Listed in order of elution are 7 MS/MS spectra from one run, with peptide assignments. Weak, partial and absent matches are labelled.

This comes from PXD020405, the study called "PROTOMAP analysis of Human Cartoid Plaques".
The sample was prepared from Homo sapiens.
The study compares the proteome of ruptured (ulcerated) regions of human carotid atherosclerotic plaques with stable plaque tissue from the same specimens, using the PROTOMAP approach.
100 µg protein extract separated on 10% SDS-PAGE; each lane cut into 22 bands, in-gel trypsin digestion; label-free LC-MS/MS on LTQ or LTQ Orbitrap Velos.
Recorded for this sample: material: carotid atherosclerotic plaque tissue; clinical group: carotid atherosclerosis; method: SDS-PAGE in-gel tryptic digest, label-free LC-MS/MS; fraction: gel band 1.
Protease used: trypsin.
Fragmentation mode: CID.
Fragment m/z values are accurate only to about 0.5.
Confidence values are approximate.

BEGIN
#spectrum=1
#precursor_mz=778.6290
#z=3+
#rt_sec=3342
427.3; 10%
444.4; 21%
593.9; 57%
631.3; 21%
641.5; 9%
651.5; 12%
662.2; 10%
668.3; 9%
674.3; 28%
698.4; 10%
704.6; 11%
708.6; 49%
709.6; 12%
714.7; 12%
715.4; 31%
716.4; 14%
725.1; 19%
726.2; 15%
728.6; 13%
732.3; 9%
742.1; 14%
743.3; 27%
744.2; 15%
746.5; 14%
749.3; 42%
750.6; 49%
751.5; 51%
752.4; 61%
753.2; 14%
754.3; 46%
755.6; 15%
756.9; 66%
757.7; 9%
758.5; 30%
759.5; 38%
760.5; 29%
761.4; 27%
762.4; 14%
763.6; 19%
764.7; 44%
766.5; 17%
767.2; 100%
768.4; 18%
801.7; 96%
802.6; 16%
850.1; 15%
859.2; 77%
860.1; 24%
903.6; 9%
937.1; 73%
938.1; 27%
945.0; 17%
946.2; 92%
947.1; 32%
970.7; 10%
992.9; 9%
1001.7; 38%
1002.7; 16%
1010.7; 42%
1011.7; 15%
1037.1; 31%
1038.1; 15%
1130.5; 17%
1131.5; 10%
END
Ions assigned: 593.9 -> y10++, 651.5 -> y11++ +D, 708.6 -> y12++ +N, 801.7 -> y14++ +GE, 859.2 -> y15++ +D, 427.3 -> y4-NH3 or b3-NH3, 444.4 -> y4 or b3, 946.2 -> y16++ or b15++, 1010.7 -> y17++ or b16++
Call: QWEC[+71.0371]DGENDC[+57.0215]HDQSDEAPK
Confidence in the match: tentative

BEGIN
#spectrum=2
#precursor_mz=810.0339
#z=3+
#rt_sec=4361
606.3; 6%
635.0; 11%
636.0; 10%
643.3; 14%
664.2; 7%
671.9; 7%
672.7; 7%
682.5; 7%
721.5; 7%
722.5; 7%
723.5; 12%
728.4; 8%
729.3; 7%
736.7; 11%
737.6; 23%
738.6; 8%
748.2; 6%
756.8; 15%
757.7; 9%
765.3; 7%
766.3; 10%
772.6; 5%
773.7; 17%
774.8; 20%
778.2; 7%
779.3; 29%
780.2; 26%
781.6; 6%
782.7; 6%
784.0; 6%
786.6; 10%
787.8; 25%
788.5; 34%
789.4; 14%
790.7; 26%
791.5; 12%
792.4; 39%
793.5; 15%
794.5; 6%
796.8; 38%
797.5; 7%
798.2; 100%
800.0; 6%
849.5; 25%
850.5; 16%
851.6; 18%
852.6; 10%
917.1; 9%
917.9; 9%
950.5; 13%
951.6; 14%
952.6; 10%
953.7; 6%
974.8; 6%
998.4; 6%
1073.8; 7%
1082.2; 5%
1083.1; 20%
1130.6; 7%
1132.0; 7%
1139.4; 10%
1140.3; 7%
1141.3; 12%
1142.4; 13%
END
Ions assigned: 682.5 -> y5, 998.4 -> y8 +TTN, 1142.4 -> y10 +GS, 643.3 -> b11++, 671.9 -> b12++ +G, 917.1 -> b17++, 779.3 -> y6-NH3, 1141.3 -> b20++ or y20-H2O++
Call: KIAELEEEQSQGSTTNSDWM[+15.9949]K selected as M+1
Confidence in the match: doubtful
Alternative assignments: KIAELEEEQSQ[+0.9840]GSTTNSDWM[+15.9949]K [doubtful]; KIAELEEEQ[+0.9840]SQGSTTNSDWM[+15.9949]K [doubtful]

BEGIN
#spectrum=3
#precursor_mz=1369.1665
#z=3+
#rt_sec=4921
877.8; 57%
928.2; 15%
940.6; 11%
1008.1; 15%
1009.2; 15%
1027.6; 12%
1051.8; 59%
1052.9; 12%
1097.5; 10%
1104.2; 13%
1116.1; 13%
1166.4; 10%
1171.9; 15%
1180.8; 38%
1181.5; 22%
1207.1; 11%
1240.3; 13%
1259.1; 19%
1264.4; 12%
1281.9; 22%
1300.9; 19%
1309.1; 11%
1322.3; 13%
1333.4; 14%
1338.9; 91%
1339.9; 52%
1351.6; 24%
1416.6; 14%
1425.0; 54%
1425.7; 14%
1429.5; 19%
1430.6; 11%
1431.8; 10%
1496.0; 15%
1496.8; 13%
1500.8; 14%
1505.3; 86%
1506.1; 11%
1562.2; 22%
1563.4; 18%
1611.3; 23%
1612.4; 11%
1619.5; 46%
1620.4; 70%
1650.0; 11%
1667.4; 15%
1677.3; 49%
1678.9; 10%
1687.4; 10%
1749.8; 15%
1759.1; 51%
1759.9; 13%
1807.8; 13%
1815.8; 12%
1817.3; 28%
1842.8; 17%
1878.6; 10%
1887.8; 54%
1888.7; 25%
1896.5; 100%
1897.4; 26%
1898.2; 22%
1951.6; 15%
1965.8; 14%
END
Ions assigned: 877.8 -> y15++, 1051.8 -> y18++ +SC[+57.0215]T, 1180.8 -> y20++ +EE, 1281.9 -> y22++ +SD, 1338.9 -> y23++ +N, 1425.0 -> y25++ +GD, 1505.3 -> y26++ +C[+57.0215], 1619.5 -> y28++ +ND, 1677.3 -> y29++ +D, 1759.1 -> y30++ +Y, 1896.5 -> y32++ +C[+57.0215]D, 1097.5 -> b8, 1429.5 -> b11 +C[+57.0215]GD, 1351.6 -> b22++, 1431.8 -> b23++ +C[+57.0215], 1240.3 -> b9-NH3, 1430.6 -> b11 M+1
Call: WQC[+57.0215]DYDNDC[+57.0215]GDNSDEESC[+57.0215]TPRPC[+57.0215]SESEFSC[+57.0215]AN[+0.9840]GR
Confidence in the match: tentative
Alternative assignments: WQC[+57.0215]DYDNDC[+57.0215]GDN[+0.9840]SDEESC[+57.0215]TPRPC[+57.0215]SESEFSC[+57.0215]ANGR [doubtful]
Positional isomers that this scan does not fully resolve.

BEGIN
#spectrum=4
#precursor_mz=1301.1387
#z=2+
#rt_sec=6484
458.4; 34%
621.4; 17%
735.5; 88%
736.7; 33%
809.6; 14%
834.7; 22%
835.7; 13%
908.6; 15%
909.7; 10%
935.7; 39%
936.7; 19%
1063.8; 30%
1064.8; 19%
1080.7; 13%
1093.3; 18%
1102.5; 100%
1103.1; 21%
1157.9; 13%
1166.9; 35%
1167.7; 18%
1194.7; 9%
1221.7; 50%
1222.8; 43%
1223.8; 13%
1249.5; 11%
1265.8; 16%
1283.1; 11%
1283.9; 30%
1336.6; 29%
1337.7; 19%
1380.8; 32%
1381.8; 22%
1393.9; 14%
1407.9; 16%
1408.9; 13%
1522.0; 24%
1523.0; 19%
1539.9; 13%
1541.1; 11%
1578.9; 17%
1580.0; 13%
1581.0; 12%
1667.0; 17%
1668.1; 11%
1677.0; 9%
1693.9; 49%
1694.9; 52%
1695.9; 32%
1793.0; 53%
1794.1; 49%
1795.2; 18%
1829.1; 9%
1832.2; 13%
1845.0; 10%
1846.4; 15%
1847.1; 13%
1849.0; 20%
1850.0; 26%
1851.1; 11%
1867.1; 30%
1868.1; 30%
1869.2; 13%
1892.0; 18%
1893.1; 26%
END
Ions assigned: 458.4 -> y4, 621.4 -> y5 +Y, 735.5 -> y6 +N, 834.7 -> y7 +V, 935.7 -> y8 +T, 1063.8 -> y9 +Q, 1221.7 -> y11 +GT, 1336.6 -> y12 +D, 1407.9 -> y13 +A, 1522.0 -> y14 +N, 1693.9 -> y15 +D[+57.0215], 1793.0 -> y16 +V, 1892.0 -> y17 +V, 1102.5 -> y20++ +PVD, 1166.9 -> y21++ +E, 809.6 -> b8, 908.6 -> b9 +V, 1080.7 -> b10 +D[+57.0215], 1194.7 -> b11 +N, 1265.8 -> b12 +A, 1380.8 -> b13 +D, 1667.0 -> b16 +GTQ, 1867.1 -> b18 +TV, 1677.0 -> y15-NH3, 1157.9 -> y21-H2O++, 1849.0 -> b18-H2O, 1850.0 -> b18-NH3, 736.7 -> y6 M+1, 835.7 -> y7 M+1, 909.7 -> b9 M+1, 936.7 -> y8 M+1, 1064.8 -> y9 M+1, 1222.8 -> y11 M+1, 1337.7 -> y12 M+1, 1381.8 -> b13 M+1, 1408.9 -> y13 M+1, 1523.0 -> y14 M+1, 1668.1 -> b16 M+1, 1694.9 -> y15 M+1, 1794.1 -> y16 M+1, 1851.1 -> b18-NH3 M+1, 1868.1 -> b18 M+1, 1893.1 -> y17 M+1
Call: GLVEPVDVVD[+57.0215]NADGTQTVNYVPSR
Confidence in the match: leaning

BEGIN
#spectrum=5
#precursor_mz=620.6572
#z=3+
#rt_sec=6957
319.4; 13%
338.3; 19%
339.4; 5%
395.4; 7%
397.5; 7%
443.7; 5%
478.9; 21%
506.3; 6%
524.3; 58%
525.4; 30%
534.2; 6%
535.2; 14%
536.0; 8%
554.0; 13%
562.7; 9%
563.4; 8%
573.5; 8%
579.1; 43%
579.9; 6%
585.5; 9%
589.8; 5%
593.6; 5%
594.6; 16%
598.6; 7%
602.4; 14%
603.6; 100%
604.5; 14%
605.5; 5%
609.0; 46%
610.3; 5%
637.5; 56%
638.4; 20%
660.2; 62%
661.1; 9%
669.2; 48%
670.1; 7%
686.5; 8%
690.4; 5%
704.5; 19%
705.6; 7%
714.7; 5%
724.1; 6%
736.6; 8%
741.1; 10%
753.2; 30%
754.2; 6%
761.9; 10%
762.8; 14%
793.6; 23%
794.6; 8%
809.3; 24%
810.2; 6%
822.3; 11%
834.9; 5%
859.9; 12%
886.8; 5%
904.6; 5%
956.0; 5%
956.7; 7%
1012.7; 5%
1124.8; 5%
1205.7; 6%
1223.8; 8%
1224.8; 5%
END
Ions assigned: 338.3 -> y2 +YR, 395.4 -> y3 +G, 524.3 -> y4 +Q[+0.9840], 637.5 -> y5 +I, 319.4 -> y5++, 736.6 -> y6 +V, 793.6 -> y7 +G, 397.5 -> y7++, 956.7 -> y8 +Y, 478.9 -> y8++, 535.2 -> y9++ +I, 579.1 -> y10++ +S, 809.3 -> y14++, 859.9 -> y15++ +T, 704.5 -> b7, 904.6 -> b9 +SI, 1124.8 -> b11 +YG, 562.7 -> b11++, 1223.8 -> b12 +V, 669.2 -> b13++ +I, 761.9 -> b15++ +Q[+0.9840]G, 506.3 -> y4-H2O, 686.5 -> b7-H2O, 554.0 -> b11-H2O++, 1205.7 -> b12-H2O, 603.6 -> b12-H2O++, 660.2 -> b13-H2O++, 753.2 -> b15-H2O++, 638.4 -> y5 M+1, 705.6 -> b7 M+1, 794.6 -> y7 M+1, 1224.8 -> b12 M+1
Call: AATPYTVSIYGVIQ[+0.9840]GYR
Confidence in the match: confident

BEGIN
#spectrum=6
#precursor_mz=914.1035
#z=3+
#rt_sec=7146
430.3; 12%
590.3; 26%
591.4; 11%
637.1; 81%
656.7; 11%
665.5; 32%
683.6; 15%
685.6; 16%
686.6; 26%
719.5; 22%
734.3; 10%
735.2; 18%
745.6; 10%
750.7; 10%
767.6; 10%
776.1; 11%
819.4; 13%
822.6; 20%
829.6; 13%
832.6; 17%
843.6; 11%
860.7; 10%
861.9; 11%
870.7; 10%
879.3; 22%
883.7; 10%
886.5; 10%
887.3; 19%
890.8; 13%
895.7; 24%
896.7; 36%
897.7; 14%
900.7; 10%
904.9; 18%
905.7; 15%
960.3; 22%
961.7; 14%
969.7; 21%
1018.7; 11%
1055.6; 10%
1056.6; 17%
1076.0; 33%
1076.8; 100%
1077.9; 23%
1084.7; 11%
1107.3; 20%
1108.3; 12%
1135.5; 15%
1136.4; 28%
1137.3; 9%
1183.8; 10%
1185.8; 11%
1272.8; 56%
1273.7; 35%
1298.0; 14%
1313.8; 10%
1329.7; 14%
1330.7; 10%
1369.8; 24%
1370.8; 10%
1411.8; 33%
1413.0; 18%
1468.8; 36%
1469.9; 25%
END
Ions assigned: 430.3 -> y4, 590.3 -> y5 +C[+57.0215], 719.5 -> y6 +E, 832.6 -> y7 +L, 961.7 -> y8 +E, 1272.8 -> y11 +PDV, 637.1 -> y11++, 886.5 -> y15++, 1056.6 -> y19++, 1107.3 -> y20++ +T, 870.7 -> b9, 969.7 -> b10 +V, 1084.7 -> b11 +D, 1183.8 -> b12 +V, 1369.8 -> b13 +E[+57.0215], 685.6 -> b13++, 1468.8 -> b14 +V, 735.2 -> b14++, 890.8 -> b17++ +PDV, 1076.0 -> b20++ +ELE, 1298.0 -> b24++, 686.6 -> y12++ or b7, 591.4 -> y5 M+1, 1273.7 -> y11 M+1, 1370.8 -> b13 M+1, 1469.9 -> b14 M+1
Call: LEGDLTGPSVDVE[+57.0215]VPDVELEC[+57.0215]PDAK
Confidence in the match: tentative
Alternative assignments: LEGDLTGPSVD[+57.0215]VEVPDVELEC[+57.0215]PDAK [doubtful]
Positional isomers that this scan does not fully resolve.

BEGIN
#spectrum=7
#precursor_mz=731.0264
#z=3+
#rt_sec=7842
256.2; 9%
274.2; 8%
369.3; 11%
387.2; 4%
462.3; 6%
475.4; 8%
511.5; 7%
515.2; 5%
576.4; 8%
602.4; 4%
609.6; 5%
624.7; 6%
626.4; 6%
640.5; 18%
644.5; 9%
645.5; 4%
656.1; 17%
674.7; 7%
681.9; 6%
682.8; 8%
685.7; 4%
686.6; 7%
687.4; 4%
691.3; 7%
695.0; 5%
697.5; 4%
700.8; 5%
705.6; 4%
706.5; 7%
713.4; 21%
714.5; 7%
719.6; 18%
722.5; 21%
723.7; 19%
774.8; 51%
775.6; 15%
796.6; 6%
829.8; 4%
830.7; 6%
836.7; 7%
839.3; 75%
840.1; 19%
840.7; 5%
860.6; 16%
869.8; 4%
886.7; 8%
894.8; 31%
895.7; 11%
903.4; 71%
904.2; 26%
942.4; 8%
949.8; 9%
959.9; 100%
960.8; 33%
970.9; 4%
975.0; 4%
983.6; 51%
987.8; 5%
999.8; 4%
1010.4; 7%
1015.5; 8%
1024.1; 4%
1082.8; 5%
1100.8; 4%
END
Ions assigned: 681.9 -> y11++, 774.8 -> y13++ +AN, 839.3 -> y14++ +E, 903.4 -> y15++ +Q, 959.9 -> y16++ +L, 274.2 -> b2 +[+57.0215]-DT, 387.2 -> b3 +L, 515.2 -> b4 +Q, 644.5 -> b5 +E, 256.2 -> b2-H2O, 645.5 -> b5 M+1
Call: [+57.0215]-DTLQEANDILNNLKDFDR
Confidence in the match: doubtful
Alternative assignments: D[+57.0215]TLQEANDILNNLKDFDR [doubtful]
Positional isomers that this scan does not fully resolve.